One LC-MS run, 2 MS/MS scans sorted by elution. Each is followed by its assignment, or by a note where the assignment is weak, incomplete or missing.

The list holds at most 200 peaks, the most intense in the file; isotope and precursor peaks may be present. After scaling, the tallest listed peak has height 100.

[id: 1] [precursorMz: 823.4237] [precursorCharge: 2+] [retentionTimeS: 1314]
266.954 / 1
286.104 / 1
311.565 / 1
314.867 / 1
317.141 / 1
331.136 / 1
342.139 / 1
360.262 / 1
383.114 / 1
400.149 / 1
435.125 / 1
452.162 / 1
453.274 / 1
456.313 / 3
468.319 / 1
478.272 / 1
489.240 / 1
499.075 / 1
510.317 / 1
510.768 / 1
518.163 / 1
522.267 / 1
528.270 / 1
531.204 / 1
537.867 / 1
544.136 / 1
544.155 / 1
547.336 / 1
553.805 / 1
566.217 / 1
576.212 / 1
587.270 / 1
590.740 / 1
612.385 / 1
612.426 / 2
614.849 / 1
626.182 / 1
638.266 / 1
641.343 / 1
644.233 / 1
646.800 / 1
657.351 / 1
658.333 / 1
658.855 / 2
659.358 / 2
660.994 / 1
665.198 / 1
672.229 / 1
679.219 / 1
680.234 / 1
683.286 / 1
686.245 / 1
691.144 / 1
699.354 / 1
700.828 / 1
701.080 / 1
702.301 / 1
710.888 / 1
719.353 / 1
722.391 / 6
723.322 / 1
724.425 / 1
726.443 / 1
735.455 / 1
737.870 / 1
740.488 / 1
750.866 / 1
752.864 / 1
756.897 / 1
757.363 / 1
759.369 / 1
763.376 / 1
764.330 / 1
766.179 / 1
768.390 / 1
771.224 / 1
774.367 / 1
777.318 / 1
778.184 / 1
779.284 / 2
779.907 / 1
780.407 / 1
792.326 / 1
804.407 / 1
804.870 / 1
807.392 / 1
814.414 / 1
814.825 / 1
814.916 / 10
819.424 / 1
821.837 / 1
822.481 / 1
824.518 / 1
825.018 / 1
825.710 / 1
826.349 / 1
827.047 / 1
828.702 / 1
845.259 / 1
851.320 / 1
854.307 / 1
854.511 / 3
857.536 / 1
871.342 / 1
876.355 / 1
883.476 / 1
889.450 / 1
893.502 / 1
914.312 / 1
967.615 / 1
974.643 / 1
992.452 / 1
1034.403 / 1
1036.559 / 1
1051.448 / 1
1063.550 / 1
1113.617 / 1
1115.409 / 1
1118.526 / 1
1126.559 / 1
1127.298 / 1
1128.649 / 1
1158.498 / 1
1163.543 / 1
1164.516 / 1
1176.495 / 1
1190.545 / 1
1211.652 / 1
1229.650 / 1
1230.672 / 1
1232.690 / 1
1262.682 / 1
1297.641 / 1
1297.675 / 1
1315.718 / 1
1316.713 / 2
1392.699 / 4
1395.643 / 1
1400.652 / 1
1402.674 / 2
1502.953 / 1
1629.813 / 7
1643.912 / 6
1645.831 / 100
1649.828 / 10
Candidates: {"SN[+0.9840]QSTC[+57.0215]INQRPLVK": "about even", "SNQSTC[+57.0215]INQRPLVK selected as M+1": "less likely"}
A deamidated peptide is hard to tell from a heavier isotope of the unmodified one.
Marked peaks for the first candidate:
m/z 456.313: y4
m/z 612.426: y5
m/z 740.488: y6
m/z 854.511: y7
m/z 967.615: y8
m/z 614.849: y10²⁺
m/z 1315.718: y11
m/z 722.391: y12²⁺
m/z 779.907: y13²⁺
m/z 792.326: b7
m/z 1034.403: b9
m/z 1190.545: b10
m/z 1400.652: b12
m/z 700.828: b12²⁺
m/z 1211.652: y10-NH3
m/z 400.149: b4-H2O
m/z 764.330: a7
m/z 814.414: precursor-H2O²⁺
m/z 814.916: precursor-NH3²⁺
m/z 1645.831: precursor
m/z 1316.713: y11 13C

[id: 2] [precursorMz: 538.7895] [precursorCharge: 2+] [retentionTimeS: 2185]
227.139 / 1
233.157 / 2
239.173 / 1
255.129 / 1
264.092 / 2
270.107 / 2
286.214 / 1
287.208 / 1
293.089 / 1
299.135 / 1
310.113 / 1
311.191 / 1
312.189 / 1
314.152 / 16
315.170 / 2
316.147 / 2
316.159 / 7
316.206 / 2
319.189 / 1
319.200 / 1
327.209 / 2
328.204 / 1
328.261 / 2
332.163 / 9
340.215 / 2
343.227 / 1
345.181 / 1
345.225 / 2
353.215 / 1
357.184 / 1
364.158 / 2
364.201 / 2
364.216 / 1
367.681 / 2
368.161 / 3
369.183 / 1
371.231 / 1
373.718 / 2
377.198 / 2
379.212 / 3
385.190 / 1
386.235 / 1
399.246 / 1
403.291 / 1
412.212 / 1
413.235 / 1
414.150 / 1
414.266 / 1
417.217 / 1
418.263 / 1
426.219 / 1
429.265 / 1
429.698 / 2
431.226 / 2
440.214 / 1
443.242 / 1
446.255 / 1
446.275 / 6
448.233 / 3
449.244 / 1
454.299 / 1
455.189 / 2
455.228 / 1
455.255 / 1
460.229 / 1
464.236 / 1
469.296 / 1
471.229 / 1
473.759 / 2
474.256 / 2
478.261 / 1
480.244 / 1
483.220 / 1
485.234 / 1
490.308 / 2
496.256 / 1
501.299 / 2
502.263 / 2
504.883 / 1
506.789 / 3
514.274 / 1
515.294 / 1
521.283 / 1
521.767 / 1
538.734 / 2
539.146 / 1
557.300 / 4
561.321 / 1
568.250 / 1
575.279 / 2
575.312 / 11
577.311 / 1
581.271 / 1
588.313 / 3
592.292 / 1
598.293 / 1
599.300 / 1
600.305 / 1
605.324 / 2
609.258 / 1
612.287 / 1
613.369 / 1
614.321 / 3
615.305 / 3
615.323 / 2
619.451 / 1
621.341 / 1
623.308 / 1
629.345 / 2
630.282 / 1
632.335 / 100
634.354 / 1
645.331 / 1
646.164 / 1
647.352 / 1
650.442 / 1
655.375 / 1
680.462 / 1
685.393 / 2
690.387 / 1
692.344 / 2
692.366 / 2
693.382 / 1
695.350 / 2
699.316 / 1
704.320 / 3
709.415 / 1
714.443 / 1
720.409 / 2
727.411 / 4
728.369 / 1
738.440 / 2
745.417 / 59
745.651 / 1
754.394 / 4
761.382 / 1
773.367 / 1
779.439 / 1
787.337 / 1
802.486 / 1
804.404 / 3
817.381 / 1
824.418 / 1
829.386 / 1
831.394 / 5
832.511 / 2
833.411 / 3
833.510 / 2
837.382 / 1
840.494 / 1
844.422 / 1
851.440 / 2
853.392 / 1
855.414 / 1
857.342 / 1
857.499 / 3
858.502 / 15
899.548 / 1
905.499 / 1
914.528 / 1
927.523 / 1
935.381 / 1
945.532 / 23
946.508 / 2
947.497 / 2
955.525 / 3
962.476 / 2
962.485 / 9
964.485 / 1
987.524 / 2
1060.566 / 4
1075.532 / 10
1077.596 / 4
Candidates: {"MSLLGETGLR": "almost certain"}
Marked peaks:
m/z 345.225: y3
m/z 446.275: y4
m/z 575.312: y5
m/z 632.335: y6
m/z 745.417: y7
m/z 858.502: y8
m/z 945.532: y9
m/z 332.163: b3
m/z 502.263: b5
m/z 557.300: y5-H2O
m/z 614.321: y6-H2O
m/z 615.305: y6-NH3
m/z 727.411: y7-H2O
m/z 840.494: y8-H2O
m/z 927.523: y9-H2O
m/z 314.152: b3-H2O
m/z 371.231: internal-SLLG
m/z 413.235: internal-LLGE

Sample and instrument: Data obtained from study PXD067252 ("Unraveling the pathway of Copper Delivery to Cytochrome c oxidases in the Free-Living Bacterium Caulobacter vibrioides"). The origin of the sample is Caulobacter vibrioides NA1000. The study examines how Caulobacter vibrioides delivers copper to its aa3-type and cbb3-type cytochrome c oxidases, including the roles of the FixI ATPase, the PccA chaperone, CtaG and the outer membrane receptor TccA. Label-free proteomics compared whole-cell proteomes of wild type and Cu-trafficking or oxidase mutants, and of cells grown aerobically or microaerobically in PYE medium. The sample: strain: NA1000; material: whole cells. Proteins were cut into peptides with trypsin. The mass spectrometer used for acquisition was timsTOF Pro.